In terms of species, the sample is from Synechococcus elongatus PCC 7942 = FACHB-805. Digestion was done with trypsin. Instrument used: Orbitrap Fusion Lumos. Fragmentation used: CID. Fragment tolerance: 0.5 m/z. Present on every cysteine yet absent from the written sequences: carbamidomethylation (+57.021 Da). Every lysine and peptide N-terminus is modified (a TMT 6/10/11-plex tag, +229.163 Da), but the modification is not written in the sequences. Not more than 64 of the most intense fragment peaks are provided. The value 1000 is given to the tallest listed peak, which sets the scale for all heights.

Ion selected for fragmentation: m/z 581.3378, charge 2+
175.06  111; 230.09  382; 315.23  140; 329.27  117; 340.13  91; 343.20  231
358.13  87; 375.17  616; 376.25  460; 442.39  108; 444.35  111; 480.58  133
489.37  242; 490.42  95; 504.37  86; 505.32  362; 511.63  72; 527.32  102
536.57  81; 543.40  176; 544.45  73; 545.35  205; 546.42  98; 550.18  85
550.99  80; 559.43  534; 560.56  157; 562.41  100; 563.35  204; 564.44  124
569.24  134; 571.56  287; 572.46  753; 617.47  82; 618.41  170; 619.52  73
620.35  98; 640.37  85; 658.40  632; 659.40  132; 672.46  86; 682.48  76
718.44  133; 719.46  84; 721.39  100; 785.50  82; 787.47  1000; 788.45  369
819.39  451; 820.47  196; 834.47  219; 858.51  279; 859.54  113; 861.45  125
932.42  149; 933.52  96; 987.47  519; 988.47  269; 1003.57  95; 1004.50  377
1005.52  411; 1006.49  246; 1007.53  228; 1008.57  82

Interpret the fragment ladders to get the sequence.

Precursor: m/z 581.3378; charge: 2+; neutral mass: 1160.661 Da.

y series, C-terminal residue first, counted from water plus a proton (19.018):
y1 175.06: +156.04 = R
y3 375.17: +200.11 = a gap (could be A + E, or L/I + S, or T + V, in either order)
y? 718.44: +343.27 = a gap (residues unknown)
y? 819.39: +100.95 = T
End of the y ladder to MH+: 342.28 = L/I with the terminal +229.16

The b ions, taken from the N-terminus, build up from a proton (1.007):
b1 343.20: +342.19 = L/I with the terminal +229.16
b2 444.35: +101.15 = T
b3 545.35: +101.00 = T
b4 658.40: +113.05 = L/I
b5 787.47: +129.07 = E
b6 858.51: +71.04 = A
b7 987.47: +128.96 = E
From the final b ion to the whole peptide (MH+ minus water): 156.19 = R

This spectrum was matched to LTTIEAER, which has a computed mass of 1160.660 Da. Caveat: nothing in these steps tells L from I.

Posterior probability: 99%
Identified fragments:
175.06	y1 +R
375.17	y3 +AE
718.44	y6 +TIE
819.39	y7 +T
343.20	b1 +L
444.35	b2 +T
545.35	b3 +T
658.40	b4 +I
787.47	b5 +E
858.51	b6 +A
987.47	b7 +E
358.13	y3-NH3
527.32	b3-H2O
640.37	b4-H2O
315.23	a1
572.46	parent-H2O²⁺
546.42	b3 iso1
659.40	b4 iso1
788.45	b5 iso1
820.47	y7 iso1
859.54	b6 iso1
988.47	b7 iso1